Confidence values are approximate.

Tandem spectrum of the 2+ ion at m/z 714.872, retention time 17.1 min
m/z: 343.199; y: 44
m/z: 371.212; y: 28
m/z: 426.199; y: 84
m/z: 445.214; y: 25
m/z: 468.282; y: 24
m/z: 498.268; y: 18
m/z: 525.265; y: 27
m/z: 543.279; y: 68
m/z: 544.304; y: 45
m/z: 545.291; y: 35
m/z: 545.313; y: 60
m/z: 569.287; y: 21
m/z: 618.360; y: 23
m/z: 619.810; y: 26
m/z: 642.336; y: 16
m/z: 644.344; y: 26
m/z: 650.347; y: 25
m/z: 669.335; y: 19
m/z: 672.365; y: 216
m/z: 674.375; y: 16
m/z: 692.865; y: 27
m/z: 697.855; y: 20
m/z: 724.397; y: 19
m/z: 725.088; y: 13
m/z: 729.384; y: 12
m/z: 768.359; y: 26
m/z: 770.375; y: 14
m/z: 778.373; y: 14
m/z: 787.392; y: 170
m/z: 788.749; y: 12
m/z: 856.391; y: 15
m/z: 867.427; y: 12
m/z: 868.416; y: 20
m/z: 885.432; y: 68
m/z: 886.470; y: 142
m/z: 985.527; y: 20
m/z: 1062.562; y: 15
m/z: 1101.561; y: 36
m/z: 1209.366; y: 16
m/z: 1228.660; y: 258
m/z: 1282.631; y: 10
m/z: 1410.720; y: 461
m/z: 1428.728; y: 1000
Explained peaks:
544.304 y5
672.365 y7 +GA
787.392 y8 +D
886.470 y9 +V
985.527 y10 +V
1228.660 y12 +KD
650.347 y13 2+ +A
543.279 b5
642.336 b6 +V
885.432 b9 +DGA
1282.631 b13
343.199 y3-NH3
770.375 y8-NH3
426.199 b4-H2O
525.265 b5-H2O
867.427 b9-H2O
868.416 b9-NH3
1428.728 precursor
Putative peptide: EAKDVVDGAPSNVK
Estimated probability: 99%
Chemical formula: C60H101N17O23
Calculated mass: 1427.7256 Da
Backbone bonds with an ion: 8 of 13
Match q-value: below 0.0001
Protein: Large ribosomal subunit protein bL12 (rplL, A5FIJ2)
Order not fixed by the main ion series: K3-D4, G8-A9, P10-V13

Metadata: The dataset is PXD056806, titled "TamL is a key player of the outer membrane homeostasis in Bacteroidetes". Sampled organism(s): Flavobacterium johnsoniae. The sample: medium: CYE medium. Enzymatic digestion was performed using trypsin. Instrument: timsTOF Pro.